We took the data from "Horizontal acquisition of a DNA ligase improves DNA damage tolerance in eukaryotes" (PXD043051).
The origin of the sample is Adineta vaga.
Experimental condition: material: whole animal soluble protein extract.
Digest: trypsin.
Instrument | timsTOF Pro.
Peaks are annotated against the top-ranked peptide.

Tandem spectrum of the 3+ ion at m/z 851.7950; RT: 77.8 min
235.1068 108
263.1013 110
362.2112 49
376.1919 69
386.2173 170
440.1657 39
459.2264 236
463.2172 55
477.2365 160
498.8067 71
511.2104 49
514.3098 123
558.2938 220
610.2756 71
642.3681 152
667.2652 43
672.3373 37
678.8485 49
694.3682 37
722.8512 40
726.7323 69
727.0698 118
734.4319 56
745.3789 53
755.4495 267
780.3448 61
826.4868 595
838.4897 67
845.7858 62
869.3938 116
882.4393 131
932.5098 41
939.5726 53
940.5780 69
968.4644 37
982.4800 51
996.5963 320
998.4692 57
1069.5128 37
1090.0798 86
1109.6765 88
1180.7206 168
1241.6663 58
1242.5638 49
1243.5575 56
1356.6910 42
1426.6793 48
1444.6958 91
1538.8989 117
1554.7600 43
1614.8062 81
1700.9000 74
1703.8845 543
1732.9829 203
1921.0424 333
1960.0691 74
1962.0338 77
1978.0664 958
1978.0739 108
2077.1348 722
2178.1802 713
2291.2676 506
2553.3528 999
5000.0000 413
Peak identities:
mz,ion
386.2173,y3
514.3098,y4
642.3681,y5
755.4495,y6
826.4868,y7
939.5726,y8
996.5963,y9
498.8067,y9²⁺
1109.6765,y10
1180.7206,y11
734.4319,y14²⁺
1538.8989,y15
838.4897,y16²⁺
1732.9829,y17
932.5098,y18²⁺
1921.0424,y19
1978.0664,y20
2077.1348,y21
2178.1802,y22
726.7323,y22³⁺
2291.2676,y23
263.1013,b2
376.1919,b3
477.2365,b4
1444.6958,b15
722.8512,b15²⁺
1614.8062,b17
1960.0691,y20-H2O
459.2264,b4-H2O
558.2938,b5-H2O
672.3373,b7-H2O
1242.5638,b13-H2O
1426.6793,b15-H2O
235.1068,a2
845.7858,prec-H2O³⁺
2553.3528,prec
727.0698,y22³⁺ 13C
1243.5575,b13-H2O 13C
Candidate: DFLTVGGMGHASSIALGIAIQKPNR
Probability correct: 0.99
Mods: none
Formula: C112H185N33O33S
Calculated monoisotopic mass: 2552.3533 Da
Mass error: +3.9 ppm
Matched intensity: 77%
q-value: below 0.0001
Residues the ladder does not order: D1-F2, S12-I14, P23-R25